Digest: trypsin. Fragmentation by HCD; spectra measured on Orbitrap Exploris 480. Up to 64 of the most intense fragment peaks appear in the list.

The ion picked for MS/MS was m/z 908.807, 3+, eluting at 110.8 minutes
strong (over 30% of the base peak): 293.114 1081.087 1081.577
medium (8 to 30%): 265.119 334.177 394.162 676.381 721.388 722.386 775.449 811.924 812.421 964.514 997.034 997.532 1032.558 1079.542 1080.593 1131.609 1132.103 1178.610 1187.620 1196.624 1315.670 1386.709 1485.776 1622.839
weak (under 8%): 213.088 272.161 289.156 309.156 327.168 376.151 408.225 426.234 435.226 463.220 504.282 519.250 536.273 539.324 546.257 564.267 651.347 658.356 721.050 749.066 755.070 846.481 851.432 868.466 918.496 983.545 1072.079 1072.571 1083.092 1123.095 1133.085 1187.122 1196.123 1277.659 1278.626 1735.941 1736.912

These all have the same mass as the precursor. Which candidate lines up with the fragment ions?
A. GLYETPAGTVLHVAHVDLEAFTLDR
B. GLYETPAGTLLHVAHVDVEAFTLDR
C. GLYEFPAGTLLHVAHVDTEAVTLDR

A
Series b and y, matched ions: 23 for A, 13 for B and 6 for C.

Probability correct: 99%
Assignments: 1081.09 = y20^2+; 293.11 = YE internal; 1386.71 = y12; 1132.10 = y21^2+ M+1; 334.18 = b3; 1315.67 = y11; 1131.61 = y21^2+; 1079.54 = y9; 997.53 = y18^2+ M+1; 1178.61 = y10; 1196.62 = y22^2+ M+1; 1485.78 = y13; 394.16 = YET internal; 964.51 = y8; 1622.84 = y14; 265.12 = YE-CO internal; 722.39 = y6; 812.42 = y14^2+ M+1; 997.03 = y18^2+; 1032.56 = y19^2+; 811.92 = y14^2+; 1187.62 = y22-NH3^2+; 868.47 = y15^2+; 1072.57 = y20-NH3^2+; 536.27 = a5; 1196.12 = y22^2+; 463.22 = b4; 435.23 = a4; 564.27 = b5; 851.43 = y7; 327.17 = TPAG internal; 376.15 = YET-H2O internal; 539.32 = PAGTVL internal; 426.23 = PAGTV internal; 1735.94 = y15; 1072.08 = y20-H2O^2+; 546.26 = b5-H2O; 651.35 = y5; 1277.66 = y23^2+; 1123.10 = y21-NH3^2+; 1187.12 = y22-H2O^2+; 504.28 = y4